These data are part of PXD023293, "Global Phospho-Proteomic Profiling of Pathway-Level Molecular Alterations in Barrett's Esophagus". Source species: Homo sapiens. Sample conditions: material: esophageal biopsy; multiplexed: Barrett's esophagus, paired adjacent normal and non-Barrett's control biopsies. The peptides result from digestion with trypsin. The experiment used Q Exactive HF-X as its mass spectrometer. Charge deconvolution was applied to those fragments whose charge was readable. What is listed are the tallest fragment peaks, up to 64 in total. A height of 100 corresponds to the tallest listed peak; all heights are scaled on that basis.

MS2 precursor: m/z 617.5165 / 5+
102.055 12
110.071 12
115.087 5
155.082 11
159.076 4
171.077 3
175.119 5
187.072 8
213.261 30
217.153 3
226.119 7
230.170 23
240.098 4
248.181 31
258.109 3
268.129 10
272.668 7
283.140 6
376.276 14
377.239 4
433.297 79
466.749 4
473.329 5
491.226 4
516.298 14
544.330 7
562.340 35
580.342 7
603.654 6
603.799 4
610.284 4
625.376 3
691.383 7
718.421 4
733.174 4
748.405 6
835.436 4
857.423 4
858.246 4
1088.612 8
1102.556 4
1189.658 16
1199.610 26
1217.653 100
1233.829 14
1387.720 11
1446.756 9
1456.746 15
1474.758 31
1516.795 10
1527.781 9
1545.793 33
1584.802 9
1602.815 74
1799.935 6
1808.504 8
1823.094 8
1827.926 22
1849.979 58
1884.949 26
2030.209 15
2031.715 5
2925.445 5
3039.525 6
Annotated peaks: 376.28 y1 +K(+229.16), 433.30 y2 +G, 217.15 y2²⁺, 562.34 y3 +E, 691.38 y4 +E, 748.41 y5 +G, 835.44 y6 +S, 466.75 y7²⁺ +P, 1102.56 y9 +P(+15.99)G, 1199.61 y10 +P, 516.30 b6²⁺, 1088.61 b7 +G, 1217.65 b8 +E, 1387.72 b10 +P(+15.99)G, 1474.76 b11 +S, 1545.79 b12 +A, 1602.82 b13 +G, 1827.93 b15 +PQ, 1884.95 b16 +G, 544.33 y3-H2O, 272.67 y3-H2O²⁺, 1456.75 b11-H2O, 1527.78 b12-H2O, 1584.80 b13-H2O, 1189.66 a8, 1446.76 a11, 1799.94 a15, 155.08 int GP, 159.08 int SA, 171.08 int P(+15.99)G, 187.07 int GE, 226.12 int PQ, 240.10 int P(+15.99)GS-H2O, 258.11 int P(+15.99)GS, 268.13 int GPP(+15.99), 283.14 int GPQ, 102.06 imm E, 230.17 whole tag
Peptide call: (+229.16)-GESGNK(+229.16)GEP(+15.99)GSAGPQGPP(+15.99)GPSGEEGK(+229.16)
Confidence: 70%
Other contenders: other (prob. 30%)
Observed mass: 3082.546 Da